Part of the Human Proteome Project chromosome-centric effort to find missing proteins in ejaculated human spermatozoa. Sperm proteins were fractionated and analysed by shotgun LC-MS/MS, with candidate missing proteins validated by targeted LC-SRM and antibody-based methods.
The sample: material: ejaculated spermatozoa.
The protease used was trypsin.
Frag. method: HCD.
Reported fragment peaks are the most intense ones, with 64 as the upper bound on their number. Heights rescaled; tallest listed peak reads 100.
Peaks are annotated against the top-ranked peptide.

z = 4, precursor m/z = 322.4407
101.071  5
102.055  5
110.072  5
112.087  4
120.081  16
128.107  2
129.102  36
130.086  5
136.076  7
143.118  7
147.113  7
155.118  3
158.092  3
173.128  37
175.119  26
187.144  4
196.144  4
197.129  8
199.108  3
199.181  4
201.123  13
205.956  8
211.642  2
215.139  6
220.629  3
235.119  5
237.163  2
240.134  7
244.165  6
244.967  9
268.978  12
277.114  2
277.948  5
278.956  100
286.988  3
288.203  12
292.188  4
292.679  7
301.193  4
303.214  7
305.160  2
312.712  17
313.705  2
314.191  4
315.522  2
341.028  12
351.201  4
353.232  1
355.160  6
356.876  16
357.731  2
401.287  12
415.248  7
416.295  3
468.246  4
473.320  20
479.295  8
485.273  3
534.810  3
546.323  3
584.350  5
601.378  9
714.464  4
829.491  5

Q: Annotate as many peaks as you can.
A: 175.119 [y1 +R], 303.214 [y2 +K], 416.295 [y3 +L], 473.320 [y4 +G], 237.163 [y4(2+)], 601.378 [y5 +Q], 301.193 [y5(2+)], 714.464 [y6 +I], 357.731 [y6(2+)], 829.491 [y7 +D], 415.248 [y7(2+)], 479.295 [y8(2+) +K], 201.123 [b2 +SL], 158.092 [y1-NH3], 584.350 [y5-NH3], 292.679 [y5-NH3(2+)], 534.810 [y9-H2O(2+)], 220.629 [b4-H2O(2+)], 173.128 [a2], 485.273 [int. KDIQ], 101.071 [imm. Q], 102.055 [imm. E], 112.087 [imm. R-NH3]

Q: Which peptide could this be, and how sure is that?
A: SLEKDIQGLKR, high

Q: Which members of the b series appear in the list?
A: b2.